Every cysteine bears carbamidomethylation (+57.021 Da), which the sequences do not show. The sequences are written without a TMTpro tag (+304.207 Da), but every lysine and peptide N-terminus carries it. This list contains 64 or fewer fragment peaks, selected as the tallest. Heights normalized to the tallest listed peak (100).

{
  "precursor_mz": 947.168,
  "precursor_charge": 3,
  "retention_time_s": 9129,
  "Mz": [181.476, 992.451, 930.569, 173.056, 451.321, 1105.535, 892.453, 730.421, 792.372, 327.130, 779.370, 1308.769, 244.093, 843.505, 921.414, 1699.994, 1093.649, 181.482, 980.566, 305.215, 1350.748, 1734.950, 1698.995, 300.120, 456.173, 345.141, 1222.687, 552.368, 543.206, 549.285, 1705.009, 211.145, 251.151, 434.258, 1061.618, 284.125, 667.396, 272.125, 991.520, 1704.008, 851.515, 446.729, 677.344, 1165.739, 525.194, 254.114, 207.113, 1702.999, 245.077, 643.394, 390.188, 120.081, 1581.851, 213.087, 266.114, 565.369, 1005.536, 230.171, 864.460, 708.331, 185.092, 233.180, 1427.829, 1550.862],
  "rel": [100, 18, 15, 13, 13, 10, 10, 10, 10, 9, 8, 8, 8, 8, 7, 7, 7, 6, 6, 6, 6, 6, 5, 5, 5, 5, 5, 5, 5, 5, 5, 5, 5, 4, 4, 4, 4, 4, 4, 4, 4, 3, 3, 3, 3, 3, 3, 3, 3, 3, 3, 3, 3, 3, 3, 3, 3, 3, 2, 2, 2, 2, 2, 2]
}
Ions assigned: [(992.451, "b6"), (1105.535, "b7"), (730.421, "y6"), (792.372, "b4"), (843.505, "y7"), (921.414, "b5"), (1093.649, "y9"), (980.566, "y8"), (305.215, "tag ion"), (1350.748, "y11"), (1734.950, "y15"), (1222.687, "y10"), (549.285, "b2"), (434.258, "b1"), (272.125, "internal PSS"), (677.344, "b3"), (254.114, "internal PSS-H2O"), (1550.862, "y13")]
Proposed sequence: EDQDEALPSSIQELHLLVQNTR
Match probability: 0.99
Modifications: only the fixed ones | Molecular formula: C115[13C]7H200N32[15N]2O43 | Monoisotopic mass: 2838.4684 Da | Matched intensity: 27% | Backbone bonds with an ion: 14 of 21 | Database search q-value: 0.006 | Source protein: Rab GTPase-binding effector protein 2 (Rabep2, Q91WG2) | Protein positions: 389-410 | Measured neutral mass: 2838.482 Da

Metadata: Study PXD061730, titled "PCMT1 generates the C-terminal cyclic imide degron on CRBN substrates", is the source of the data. Organisms in this study: Homo sapiens and Mus musculus. Conditions of this sample: run type: fraction series; material: hippocampus; tmt channels: wild type and Crbn knockout mice (4 each); fraction: 4. The protease used was trypsin. Acquisition: HCD on Orbitrap Eclipse.